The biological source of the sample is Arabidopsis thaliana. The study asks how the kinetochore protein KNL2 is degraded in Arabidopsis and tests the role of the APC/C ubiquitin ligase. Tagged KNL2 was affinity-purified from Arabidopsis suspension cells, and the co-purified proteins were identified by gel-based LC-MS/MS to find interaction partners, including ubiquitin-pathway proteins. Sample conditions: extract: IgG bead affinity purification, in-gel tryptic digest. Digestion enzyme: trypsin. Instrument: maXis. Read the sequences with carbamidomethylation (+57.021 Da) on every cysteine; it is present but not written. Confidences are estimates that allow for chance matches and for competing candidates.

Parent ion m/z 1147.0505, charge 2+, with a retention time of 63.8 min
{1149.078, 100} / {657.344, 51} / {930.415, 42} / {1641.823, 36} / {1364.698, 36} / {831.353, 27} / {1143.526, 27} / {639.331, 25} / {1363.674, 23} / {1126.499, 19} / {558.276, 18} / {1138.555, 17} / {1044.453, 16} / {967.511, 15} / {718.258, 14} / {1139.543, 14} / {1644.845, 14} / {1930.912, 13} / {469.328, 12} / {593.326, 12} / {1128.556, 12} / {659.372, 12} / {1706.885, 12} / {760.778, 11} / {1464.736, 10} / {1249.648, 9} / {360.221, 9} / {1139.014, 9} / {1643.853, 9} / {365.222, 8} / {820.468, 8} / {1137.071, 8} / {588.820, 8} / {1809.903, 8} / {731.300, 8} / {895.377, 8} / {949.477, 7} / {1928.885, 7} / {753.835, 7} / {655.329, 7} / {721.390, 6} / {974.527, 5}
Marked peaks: y3 365.222, y5 593.326, b7 718.258, y6 721.390, y7 820.468, b8 831.353, b9 930.415, b10 1044.453, b11-NH3 1126.499, precursor-NH3²⁺ 1138.555, b11 1143.526, y11 1249.648, y12 1363.674, b18 1928.885
Rank 1: DSSGNQELVNVDSQVQDIFAK
Conf.: high, 90%
Modifications: none; Error: -0.2 ppm; Cleavages seen: 9 of 20; Neutral mass: 2292.086 Da; Order not fixed by the main ion series: D1-E7, D12-Q14, D17-I18, F19-K21